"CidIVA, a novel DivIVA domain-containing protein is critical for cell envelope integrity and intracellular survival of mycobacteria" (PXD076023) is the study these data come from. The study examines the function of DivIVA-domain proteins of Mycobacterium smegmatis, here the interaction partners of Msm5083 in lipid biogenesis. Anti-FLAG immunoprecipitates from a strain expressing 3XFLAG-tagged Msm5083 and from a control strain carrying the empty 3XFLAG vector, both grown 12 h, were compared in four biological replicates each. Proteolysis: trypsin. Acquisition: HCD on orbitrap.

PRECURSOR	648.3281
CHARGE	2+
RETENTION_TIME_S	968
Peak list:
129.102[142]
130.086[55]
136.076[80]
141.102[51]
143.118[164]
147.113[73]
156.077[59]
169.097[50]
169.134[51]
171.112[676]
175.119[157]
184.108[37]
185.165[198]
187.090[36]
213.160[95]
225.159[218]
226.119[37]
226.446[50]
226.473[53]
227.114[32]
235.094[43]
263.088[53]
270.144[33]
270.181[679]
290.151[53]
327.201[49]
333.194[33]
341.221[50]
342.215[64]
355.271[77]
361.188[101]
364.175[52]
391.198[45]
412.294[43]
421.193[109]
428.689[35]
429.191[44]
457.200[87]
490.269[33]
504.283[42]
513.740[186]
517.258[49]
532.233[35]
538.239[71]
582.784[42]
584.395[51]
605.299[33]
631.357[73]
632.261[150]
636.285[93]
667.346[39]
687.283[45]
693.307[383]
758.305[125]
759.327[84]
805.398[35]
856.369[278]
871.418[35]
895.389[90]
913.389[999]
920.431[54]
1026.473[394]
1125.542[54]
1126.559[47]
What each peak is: 136.076 -> imm. Y | 143.118 -> a2 | 156.077 -> y1 | 171.112 -> b2 | 185.165 -> VI-CO internal | 213.160 -> VI internal | 227.114 -> y2 | 270.181 -> b3 | 341.221 -> AVIG internal | 364.175 -> y3 | 391.198 -> IGYG internal | 421.193 -> y4 | 428.689 -> y8²⁺ | 457.200 -> y9²⁺ | 513.740 -> y10²⁺ | 636.285 -> y6 | 693.307 -> y7 | 856.369 -> y8 | 895.389 -> y9-H2O | 913.389 -> y9 | 1026.473 -> y10 | 1125.542 -> y11
Sequence: VAVIGYGSQGHAH (confident)
Modified residues: none
Molecular formula: C57H86N18O17
Calculated mass: 1294.6418 Da
Matched intensity: 65%
Bond coverage: 10 of 12
Observed mass: 1294.642 Da
Specificity: one end was not made by the enzyme